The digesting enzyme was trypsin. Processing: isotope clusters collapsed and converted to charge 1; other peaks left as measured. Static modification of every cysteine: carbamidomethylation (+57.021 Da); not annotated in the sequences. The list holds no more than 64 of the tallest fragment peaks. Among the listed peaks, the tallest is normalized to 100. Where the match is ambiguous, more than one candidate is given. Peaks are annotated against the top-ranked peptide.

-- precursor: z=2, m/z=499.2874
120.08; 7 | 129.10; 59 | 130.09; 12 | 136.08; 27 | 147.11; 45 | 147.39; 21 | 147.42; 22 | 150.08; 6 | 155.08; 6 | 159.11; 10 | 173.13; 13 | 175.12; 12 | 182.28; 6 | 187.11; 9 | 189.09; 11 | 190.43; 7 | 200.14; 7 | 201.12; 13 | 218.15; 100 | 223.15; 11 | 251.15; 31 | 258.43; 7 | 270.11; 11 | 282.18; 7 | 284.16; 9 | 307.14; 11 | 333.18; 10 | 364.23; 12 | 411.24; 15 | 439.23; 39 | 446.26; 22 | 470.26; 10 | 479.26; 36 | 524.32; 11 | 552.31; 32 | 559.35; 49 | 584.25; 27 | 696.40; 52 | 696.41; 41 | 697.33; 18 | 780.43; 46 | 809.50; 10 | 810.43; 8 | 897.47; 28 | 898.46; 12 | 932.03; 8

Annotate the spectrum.
  218.15 y2+
  129.10 y1-H2O+
  559.35 y5+
  780.43 b7+
  147.11 y1+
  696.41 y6+
  439.23 b4+
  479.26 HLID internal
  552.31 b5+
  251.15 IH internal
  446.26 y4+
  411.24 a4+
  201.12 y2-NH3+
  364.23 IHL internal
  130.09 y1-NH3+
  223.15 IH-CO internal
  189.09 b2+
  333.18 y3+
  284.16 b3-H2O+
  200.14 y2-H2O+

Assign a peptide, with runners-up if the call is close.
STIHLIDAK
Confidence: secure

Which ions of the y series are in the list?
y1, y2, y3, y4, y5 and y6.

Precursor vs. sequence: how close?
The expected m/z is 499.2875, making the error -0.1 ppm.